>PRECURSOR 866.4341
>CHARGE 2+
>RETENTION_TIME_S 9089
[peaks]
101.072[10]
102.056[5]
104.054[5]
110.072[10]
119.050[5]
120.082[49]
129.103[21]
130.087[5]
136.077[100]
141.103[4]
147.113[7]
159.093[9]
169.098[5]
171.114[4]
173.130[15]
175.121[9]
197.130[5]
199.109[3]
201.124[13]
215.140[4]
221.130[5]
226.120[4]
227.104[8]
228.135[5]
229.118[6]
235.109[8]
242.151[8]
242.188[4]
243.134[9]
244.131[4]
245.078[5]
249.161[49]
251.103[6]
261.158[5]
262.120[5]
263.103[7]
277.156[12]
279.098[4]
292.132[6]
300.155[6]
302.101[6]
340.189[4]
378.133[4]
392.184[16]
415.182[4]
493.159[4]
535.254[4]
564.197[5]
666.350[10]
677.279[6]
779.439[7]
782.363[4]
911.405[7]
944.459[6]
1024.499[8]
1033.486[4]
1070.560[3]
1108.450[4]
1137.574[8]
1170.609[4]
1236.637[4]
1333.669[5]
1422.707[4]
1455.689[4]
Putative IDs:
1) YLDFDDALLKDYQL (prob. 90%)
Precursor mass error: +7.7 ppm; Backbone bonds with an ion: 4 of 13; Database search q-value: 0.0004; Taxon: Candida albicans; Neutral mass: 1730.854 Da; Residues whose order the peaks leave open: Y1-L2, F4-L8, K10-L14
Assigned peaks:
ion	m/z
Imm-Q	101.072
Imm-F	120.082
Imm-Y	136.077
int(LD-CO)	201.124
int(LD)	229.118
int(DF-CO)	235.109
y2-H2O	242.151
int(LK)	242.188
y2-NH3	243.134
int(KD)	244.131
a2	249.161
int(DY-CO)	251.103
int(DF)	263.103
b2	277.156
int(DY)	279.098
int(YQ)	292.132
int(DAL)	300.155
int(DDA)	302.101
int(DFD)	378.133
b3	392.184
int(DDAL)	415.182
int(DFDD)	493.159
int(KDYQ)	535.254
y5	666.350
y6	779.439

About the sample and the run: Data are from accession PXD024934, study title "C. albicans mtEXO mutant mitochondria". The specimen is from Candida albicans. Sample conditions: material: isolated mitochondria; extract: FASP trypsin digest. The peptides result from digestion with trypsin. Run on LTQ Orbitrap Elite, fragmented with HCD.